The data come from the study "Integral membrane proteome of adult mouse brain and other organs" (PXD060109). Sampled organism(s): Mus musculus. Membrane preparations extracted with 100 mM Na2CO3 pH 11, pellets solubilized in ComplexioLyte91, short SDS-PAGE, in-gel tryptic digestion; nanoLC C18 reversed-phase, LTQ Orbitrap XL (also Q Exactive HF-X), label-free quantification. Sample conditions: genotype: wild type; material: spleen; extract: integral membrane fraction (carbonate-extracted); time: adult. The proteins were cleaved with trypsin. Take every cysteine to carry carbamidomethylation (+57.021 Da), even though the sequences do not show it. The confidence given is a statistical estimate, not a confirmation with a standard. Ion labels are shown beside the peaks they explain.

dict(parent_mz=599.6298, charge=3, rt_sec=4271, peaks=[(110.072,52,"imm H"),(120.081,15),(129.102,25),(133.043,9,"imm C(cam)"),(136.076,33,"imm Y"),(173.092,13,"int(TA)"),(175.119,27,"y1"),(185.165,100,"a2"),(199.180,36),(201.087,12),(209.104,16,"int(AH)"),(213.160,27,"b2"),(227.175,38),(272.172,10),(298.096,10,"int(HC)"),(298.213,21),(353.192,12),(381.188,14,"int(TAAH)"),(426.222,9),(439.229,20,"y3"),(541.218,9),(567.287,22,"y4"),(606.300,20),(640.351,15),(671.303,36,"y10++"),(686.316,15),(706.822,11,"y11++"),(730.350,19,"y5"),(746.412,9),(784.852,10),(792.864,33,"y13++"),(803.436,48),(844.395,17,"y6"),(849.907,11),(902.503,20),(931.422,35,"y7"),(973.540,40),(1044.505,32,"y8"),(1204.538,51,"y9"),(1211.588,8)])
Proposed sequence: VLTAAHCLSNYQTYR - near certain, 99%
PTMs: only the fixed ones; Monoisotopic mass: 1795.8676 Da; Backbone bonds with an ion: 11 of 14; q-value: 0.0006; From protein: Chymotrypsin-like elastase family member 2A (Cela2a, P05208); Location: 70-84; Taxon: Mus musculus; Precursor neutral mass: 1795.868 Da; Stretches of unproven order: V1-L2, T3-A4, T13-Y14